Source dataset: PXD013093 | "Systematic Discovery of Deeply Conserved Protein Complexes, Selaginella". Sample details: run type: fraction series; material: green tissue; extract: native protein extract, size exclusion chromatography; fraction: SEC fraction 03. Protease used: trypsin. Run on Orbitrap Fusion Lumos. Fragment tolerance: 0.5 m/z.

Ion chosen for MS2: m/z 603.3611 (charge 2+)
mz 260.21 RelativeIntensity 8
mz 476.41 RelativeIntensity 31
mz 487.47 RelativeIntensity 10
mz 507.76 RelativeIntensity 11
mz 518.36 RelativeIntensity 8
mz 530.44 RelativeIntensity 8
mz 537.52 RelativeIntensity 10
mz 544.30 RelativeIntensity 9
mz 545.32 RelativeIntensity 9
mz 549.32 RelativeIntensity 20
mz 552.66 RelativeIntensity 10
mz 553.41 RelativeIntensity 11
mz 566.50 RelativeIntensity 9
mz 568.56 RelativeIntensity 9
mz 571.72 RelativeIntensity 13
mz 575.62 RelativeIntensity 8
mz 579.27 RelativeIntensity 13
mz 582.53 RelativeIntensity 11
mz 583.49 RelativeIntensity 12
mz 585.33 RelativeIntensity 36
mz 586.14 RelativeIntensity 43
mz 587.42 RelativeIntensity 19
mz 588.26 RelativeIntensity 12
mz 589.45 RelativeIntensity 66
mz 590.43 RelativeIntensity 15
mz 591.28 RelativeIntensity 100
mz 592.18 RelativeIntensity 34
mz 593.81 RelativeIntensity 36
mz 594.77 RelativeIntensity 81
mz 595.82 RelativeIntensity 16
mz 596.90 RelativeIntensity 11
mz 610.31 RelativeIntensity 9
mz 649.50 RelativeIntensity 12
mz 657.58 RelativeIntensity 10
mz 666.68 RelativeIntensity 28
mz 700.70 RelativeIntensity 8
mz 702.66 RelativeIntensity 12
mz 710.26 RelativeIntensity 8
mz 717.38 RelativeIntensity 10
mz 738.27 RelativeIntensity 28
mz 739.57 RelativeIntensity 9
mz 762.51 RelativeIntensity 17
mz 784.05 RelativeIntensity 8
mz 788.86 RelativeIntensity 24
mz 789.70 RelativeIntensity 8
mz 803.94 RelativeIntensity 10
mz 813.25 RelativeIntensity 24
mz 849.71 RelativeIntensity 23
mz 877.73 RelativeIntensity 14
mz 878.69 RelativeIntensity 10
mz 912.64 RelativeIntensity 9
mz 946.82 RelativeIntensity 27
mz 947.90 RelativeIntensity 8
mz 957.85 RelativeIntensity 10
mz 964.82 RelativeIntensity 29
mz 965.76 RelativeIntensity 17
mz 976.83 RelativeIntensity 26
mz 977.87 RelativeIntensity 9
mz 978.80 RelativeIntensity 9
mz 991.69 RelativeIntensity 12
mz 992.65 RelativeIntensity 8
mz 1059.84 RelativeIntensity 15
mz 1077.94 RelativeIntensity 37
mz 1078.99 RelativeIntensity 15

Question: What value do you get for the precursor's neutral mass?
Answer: Result 1204.708 Da; calc: (m/z − 1.00728) × 2.

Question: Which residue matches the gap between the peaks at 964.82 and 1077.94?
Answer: The distance between the peaks is 113.12, which fits the residue mass of leucine or isoleucine (L/I), 113.08.

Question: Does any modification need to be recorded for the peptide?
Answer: None.

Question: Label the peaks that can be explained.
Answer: y2 +LK (260.21) | y4 +SE (476.41) | y5 +I (589.45) | y6 +L (702.66) | y7 +F (849.71) | y8 +D (964.82) | y9 +L (1077.94) | b8 (946.82) | b9 +L (1059.84) | b4-NH3 (487.47) | p-H2O^2 (594.77) | y5 isotope (590.43) | b8 isotope (947.90) | y8 isotope (965.76) | y9 isotope (1078.99)

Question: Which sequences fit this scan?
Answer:
1. KLDFLISELK (near certain)

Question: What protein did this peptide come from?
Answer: phosphoenolpyruvate carboxylase (SELMODRAFT_148941, D8RQ18), residues 557 to 566.

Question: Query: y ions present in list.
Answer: y2, y4, y5, y6, y7, y8 and y9.

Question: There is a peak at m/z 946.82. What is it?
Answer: The peak at m/z 946.82 is assigned to b8, which represents the first 8 residues (KLDFLISE), charge 1+.

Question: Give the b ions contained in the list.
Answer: b8 and b9.